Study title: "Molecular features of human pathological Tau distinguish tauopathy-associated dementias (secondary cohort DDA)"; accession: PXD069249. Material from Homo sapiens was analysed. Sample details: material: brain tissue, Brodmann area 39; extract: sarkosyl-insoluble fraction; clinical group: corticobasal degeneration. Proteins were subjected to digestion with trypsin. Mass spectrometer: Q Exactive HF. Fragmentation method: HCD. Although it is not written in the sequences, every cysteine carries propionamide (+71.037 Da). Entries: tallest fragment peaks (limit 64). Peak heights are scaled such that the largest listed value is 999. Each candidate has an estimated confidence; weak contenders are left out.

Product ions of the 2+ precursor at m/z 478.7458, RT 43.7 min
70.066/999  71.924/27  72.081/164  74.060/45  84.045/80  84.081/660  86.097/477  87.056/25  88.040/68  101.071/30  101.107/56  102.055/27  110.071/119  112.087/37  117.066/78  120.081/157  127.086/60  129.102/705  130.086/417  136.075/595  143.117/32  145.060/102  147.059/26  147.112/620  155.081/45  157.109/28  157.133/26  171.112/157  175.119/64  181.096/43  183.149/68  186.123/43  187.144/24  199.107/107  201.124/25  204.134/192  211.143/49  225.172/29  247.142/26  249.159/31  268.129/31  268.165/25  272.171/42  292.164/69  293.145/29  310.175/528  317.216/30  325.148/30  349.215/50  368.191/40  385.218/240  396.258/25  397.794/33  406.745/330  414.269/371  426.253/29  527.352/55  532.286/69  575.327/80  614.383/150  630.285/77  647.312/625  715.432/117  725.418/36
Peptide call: RLDFDYK
Confidence in the match: 99%
Calculated mass: 955.4763 Da
Error: +0.7 ppm
Matched intensity: 57%
Bond coverage: 4 of 6
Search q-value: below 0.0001
Order not shown by the fragments: R1-D3
Ions assigned: 84.081 (immonium K-NH3) | 86.097 (immonium L/I) | 88.040 (immonium D) | 101.107 (immonium K) | 112.087 (immonium R-NH3) | 120.081 (immonium F) | 129.102 (y1-H2O) | 130.086 (y1-NH3) | 136.075 (immonium Y) | 147.112 (y1) | 292.164 (y2-H2O) | 293.145 (y2-NH3) | 310.175 (y2) | 368.191 (b3-NH3) | 385.218 (b3) | 532.286 (b4) | 630.285 (b5-NH3) | 647.312 (b5)
Likely co-fragmented peptide: SGPTSLPLGK (2+, m/z 478.78): 145.060 (b2) | 204.134 (y2) | 317.216 (y3) | 414.269 (y4) | 527.352 (y5) | 614.383 (y6) | 715.432 (y7)